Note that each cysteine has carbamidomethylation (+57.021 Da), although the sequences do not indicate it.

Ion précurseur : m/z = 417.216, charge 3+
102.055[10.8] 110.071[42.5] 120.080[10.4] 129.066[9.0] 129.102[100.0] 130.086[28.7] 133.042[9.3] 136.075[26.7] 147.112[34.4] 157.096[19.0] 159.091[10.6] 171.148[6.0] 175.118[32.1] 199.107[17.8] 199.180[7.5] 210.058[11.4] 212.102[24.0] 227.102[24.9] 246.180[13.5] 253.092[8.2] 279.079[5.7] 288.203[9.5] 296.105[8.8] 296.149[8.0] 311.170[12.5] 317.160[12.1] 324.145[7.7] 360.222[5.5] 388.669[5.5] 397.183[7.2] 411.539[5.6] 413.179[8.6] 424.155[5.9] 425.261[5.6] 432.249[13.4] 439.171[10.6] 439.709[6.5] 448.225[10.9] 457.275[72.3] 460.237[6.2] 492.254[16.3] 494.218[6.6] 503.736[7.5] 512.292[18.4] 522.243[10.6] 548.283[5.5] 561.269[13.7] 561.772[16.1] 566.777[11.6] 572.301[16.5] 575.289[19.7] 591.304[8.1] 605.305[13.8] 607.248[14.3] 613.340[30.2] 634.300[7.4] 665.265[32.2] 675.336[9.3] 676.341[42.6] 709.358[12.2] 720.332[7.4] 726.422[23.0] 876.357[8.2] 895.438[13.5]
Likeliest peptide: KPEWHDPNVK
Match confidence: 0.99
PTMs: none; Intensity explained: 48%; Bond coverage: 8 of 9; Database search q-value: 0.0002; Source protein: S-adenosylmethionine synthase (LOC116303935, A0A6P8IT12); Location: 410-419; Order taken from the database: P2-E3
Fragment annotation:
- immonium E, 102.055
- immonium H, 110.071
- y1-18, 129.102
- y1-17, 130.086
- y1, 147.112
- immonium W, 159.091
- y2, 246.180
- int PNV, 311.170
- y3, 360.222
- b6-17^2, 388.669
- b6^2, 397.183
- parent-17^3, 411.539
- int PEW, 413.179
- int WHD, 439.171
- y7-17^2, 439.709
- y7^2, 448.225
- y4, 457.275
- b8-17^2, 494.218
- y8-18^2, 503.736
- y9^2, 561.269
- y9^2 isotope, 561.772
- y5, 572.301
- int PEWHD, 665.265
- y6, 709.358
- y7, 895.438

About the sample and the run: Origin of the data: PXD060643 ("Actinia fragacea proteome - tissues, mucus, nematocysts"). The sample is from Actinia fragacea. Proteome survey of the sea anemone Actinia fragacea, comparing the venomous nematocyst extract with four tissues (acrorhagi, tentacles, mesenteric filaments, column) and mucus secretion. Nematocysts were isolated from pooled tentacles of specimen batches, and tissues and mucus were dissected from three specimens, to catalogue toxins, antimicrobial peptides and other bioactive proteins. Conditions of this sample: extract: SDT buffer protein extract, trypsin digest. Proteins were subjected to digestion with trypsin. Acquired on Q Exactive HF.